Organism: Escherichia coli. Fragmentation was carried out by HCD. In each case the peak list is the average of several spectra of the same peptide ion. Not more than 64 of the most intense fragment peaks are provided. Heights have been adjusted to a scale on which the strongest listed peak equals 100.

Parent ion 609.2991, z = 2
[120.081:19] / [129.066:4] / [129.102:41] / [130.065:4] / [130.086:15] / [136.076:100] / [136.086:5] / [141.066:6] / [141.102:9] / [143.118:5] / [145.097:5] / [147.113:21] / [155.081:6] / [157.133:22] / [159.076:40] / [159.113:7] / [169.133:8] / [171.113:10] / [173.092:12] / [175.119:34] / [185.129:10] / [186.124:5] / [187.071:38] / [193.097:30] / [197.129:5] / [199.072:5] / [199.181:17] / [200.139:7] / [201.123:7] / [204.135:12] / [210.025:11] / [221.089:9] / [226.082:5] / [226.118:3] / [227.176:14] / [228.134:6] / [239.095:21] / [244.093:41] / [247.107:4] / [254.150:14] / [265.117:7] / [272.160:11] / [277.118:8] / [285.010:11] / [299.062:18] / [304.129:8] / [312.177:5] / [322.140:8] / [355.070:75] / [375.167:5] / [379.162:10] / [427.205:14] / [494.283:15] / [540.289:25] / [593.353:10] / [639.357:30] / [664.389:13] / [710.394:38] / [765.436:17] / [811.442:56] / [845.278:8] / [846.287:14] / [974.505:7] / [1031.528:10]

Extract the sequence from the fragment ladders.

Precursor m/z 609.2991 at 2+ works out to 1216.584 Da neutral mass.

y series | from C-terminus | start H2O + H+ (19.018):
y1 175.119: +156.101 = R
y2 312.177: +137.058 = H
y3 427.205: +115.028 = a gap consistent with D
y4 540.289: +113.084 = L/I
y5 639.357: +99.068 = V
y6 710.394: +71.037 = A
y7 811.442: +101.048 = T
y8 974.505: +163.063 = Y
y9 1031.528: +57.023 = G
MH+ minus the last y ion: 186.06 = a gap that could be W, or A + D, or E + G

b ions, from the N-terminus, starting at a proton (1.007):
b? 187.071: +186.064 = a gap that could be W, or A + D, or E + G
b? 244.093: +57.022 = G

The steps fix [gap 186.064]GYTAVL[gap 115.028]HR, where a mass stands for residues that they leave open. Mass does not tell L from I, so L stands for either.

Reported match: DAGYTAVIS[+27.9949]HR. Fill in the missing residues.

DA accounts for the 186.064 gap (calc. 186.064).
S[+27.9949] accounts for the 115.028 gap (calc. 115.027).
Whole peptide: calculated 1216.584 Da, measured 1216.584.

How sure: secure, 99%
Peak assignments:
129.066	internal AG
136.076	imm Y
143.118	internal AV-CO
145.097	internal TA-CO
155.081	internal TA-H2O
159.076	a2
171.113	internal AV
173.092	internal TA
175.119	y1
187.071	b2
193.097	internal GY-CO
221.089	internal GY
226.082	b3-H2O
244.093	b3
247.107	internal YT-H2O
254.150	internal TAV-H2O
265.117	internal YT
272.160	internal TAV
304.129	internal GYT-H2O
312.177	y2
322.140	internal GYT
427.205	y3
540.289	y4
639.357	y5
710.394	y6
811.442	y7
974.505	y8
1031.528	y9